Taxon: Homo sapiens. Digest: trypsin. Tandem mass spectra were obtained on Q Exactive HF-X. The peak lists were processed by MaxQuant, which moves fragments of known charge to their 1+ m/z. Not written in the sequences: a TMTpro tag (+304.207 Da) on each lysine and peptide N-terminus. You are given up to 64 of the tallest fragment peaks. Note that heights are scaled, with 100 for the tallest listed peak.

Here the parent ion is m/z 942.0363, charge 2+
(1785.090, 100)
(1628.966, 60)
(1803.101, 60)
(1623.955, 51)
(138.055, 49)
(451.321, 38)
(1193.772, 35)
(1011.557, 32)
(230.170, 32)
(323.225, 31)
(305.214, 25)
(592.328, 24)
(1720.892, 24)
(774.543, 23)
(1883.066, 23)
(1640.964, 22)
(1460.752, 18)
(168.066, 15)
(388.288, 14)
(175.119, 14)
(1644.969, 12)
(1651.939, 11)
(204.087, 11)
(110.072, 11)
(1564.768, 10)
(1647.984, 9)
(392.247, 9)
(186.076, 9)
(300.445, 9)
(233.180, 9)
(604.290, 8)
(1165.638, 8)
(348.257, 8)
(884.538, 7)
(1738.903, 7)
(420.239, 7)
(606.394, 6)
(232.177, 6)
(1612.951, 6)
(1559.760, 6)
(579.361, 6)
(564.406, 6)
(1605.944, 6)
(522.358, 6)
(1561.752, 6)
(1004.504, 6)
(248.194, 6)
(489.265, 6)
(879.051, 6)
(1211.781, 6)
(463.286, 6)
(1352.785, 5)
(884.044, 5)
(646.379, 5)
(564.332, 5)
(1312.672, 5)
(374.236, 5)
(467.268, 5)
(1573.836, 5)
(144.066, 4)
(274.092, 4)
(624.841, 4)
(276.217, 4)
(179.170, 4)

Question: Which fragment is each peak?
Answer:
451.321,y1
1193.772,y8-H3PO4
1011.557,b7-H3PO4
305.214,intact tag
592.328,b3
774.543,y4
1883.066,parent
392.247,b1
564.406,y2
463.286,b2
646.379,y8^2
564.332,a3

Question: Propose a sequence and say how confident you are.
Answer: SAEPPRS(+79.97)PLLK
Reliability: very strong